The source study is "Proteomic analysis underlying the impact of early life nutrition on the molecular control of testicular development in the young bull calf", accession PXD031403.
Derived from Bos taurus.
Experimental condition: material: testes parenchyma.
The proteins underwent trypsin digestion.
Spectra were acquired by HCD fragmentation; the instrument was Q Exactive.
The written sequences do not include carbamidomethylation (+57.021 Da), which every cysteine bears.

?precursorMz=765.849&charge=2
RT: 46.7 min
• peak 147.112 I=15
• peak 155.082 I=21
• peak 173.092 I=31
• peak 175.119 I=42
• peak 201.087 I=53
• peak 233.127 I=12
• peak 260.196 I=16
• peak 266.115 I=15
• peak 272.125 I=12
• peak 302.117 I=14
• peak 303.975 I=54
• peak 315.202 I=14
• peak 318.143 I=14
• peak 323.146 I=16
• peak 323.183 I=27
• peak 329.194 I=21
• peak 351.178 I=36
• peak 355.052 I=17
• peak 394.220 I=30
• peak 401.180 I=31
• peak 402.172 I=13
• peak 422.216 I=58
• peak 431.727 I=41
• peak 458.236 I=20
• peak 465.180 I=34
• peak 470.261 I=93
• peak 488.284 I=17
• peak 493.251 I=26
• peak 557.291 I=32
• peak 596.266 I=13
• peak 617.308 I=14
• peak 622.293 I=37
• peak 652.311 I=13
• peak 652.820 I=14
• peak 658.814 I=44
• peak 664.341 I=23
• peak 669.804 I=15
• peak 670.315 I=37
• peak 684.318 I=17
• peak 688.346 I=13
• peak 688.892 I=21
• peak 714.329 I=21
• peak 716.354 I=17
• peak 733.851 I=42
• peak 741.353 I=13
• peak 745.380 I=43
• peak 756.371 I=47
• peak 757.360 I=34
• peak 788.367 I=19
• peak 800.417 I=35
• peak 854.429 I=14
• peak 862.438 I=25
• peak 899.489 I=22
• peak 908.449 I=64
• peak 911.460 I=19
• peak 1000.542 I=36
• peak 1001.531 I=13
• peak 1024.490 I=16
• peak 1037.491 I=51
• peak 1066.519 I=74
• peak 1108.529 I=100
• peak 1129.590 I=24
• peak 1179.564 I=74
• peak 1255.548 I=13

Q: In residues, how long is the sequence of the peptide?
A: A total of 14 residues.

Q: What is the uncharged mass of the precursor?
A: Computed: 1529.683 Da. Method: (m/z − 1.00728) × 2.

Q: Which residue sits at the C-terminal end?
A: Arginine (R)

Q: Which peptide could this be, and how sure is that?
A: YPGM(ox)PDLAPDEPGR [99%]

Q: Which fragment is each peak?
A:
y10	1066.519
precursor-CH4SO^2	733.851
y1	175.119
y6	670.315
b4	465.180
b4-CH4SO	401.180
y3	329.194
y4	458.236
y13^2	684.318
b3	318.143
y8	854.429
y7	741.353
y6-H2O	652.311
a2	233.127
Probably mixed in: VGGHAAEYGAEALER, 2+, precursor 765.37. Ions: b4 351.178, b5 422.216, y4 488.284, b6 493.251, b7 622.293, y7 745.380, y8 908.449, y9 1037.491, y10 1108.529, y11 1179.564